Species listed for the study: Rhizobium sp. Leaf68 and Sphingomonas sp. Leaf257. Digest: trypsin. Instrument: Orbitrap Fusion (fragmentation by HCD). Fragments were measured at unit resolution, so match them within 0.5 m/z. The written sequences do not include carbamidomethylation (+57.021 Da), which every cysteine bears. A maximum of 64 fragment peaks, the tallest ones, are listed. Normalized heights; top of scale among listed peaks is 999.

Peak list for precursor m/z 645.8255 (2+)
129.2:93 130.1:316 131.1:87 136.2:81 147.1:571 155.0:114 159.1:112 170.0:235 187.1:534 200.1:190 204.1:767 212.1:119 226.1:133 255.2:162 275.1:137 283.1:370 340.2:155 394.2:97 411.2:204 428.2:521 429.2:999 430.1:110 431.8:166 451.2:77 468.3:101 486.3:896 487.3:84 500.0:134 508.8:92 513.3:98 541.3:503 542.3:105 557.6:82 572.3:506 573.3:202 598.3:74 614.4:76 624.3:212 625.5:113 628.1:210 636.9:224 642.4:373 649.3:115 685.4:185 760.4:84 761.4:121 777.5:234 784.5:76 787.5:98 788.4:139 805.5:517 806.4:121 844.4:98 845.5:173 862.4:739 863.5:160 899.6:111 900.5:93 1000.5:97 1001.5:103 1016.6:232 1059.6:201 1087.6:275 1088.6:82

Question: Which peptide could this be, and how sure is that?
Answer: [Carbamyl]-RVEITYGPGAGQ, probable, 85%

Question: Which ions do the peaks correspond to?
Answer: y1 (147.1), y2 (204.1), y3 (275.1), y5 (429.2), y6 (486.3), y7 (649.3), y9 (863.5), b1 (200.1), b3 (428.2), b4 (541.3), b5 (642.4), b6 (805.5), b7 (862.4), b9 (1016.6), b10 (1087.6), y2-NH3 (187.1), b5-H2O (624.3), b6-H2O (787.5), b6-NH3 (788.4), b7-H2O (844.4), a4 (513.3), a5 (614.4), a6 (777.5), a10 (1059.6), b3-NH3 or y5-H2O (411.2), b7-NH3 or y9-H2O (845.5), precursor-H2O^2+ (636.9), immonium Y (136.2), y5 isotope (430.1), y6 isotope (487.3), b4 isotope (542.3), b6 isotope (806.4), b10 isotope (1088.6)

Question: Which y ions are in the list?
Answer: y1, y2, y3, y5, y6, y7 and y9.

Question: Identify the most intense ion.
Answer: Peak at m/z 429.2, assigned y5: the last 5 residues (PGAGQ), charge 1+.

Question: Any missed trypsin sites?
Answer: The count is 1, after R1.